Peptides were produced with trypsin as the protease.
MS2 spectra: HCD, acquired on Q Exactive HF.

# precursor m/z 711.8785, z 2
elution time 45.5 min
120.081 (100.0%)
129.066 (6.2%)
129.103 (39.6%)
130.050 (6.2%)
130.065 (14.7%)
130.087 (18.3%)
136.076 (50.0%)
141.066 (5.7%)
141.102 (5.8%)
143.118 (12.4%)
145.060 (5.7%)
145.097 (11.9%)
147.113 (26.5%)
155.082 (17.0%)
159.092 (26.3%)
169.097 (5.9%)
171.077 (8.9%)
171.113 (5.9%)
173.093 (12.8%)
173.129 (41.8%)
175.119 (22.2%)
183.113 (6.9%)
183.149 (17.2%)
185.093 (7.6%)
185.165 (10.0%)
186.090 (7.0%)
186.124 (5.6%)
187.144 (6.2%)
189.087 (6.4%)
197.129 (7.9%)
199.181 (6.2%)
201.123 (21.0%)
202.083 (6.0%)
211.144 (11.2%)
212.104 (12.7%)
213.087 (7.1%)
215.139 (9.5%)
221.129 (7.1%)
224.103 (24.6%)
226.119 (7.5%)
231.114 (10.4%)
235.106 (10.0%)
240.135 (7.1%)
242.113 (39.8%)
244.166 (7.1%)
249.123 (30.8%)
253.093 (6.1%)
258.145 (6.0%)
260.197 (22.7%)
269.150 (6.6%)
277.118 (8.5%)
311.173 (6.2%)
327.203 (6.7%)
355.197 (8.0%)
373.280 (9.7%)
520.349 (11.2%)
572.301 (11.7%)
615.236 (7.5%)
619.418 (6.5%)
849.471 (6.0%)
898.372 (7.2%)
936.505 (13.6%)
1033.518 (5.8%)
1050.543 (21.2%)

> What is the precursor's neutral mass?
Taking the proton mass 1.00728 off the m/z and then multiplying by 2 gives 1421.742 Da.

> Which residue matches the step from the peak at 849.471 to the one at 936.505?
The peaks are 87.034 apart, matching serine (S) with residue mass 87.032.

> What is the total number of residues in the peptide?
A total of 13 residues.

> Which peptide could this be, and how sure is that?
* ATSLNSN(deam)DVFILK [0.95]

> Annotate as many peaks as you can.
| m/z | ion |
|---|---|
| 147.113 | y1 |
| 260.197 | y2 |
| 373.280 | y3 |
| 520.349 | y4 |
| 619.418 | y5 |
| 849.471 | y7 |
| 936.505 | y8 |
| 1050.543 | y9 |
| 173.093 | b2 |
| 129.103 | y1-H2O |
| 130.087 | y1-NH3 |
| 1033.518 | y9-NH3 |
| 155.082 | b2-H2O |
| 242.113 | b3-H2O |
| 355.197 | b4-H2O |
| 145.097 | a2 |
| 120.081 | immonium F |

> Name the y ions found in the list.
y1, y2, y3, y4, y5, y7, y8 and y9.

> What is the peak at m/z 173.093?
Peak at m/z 173.093, assigned b2: the first 2 residues (AT), charge 1+.

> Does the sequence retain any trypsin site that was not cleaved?
None were missed.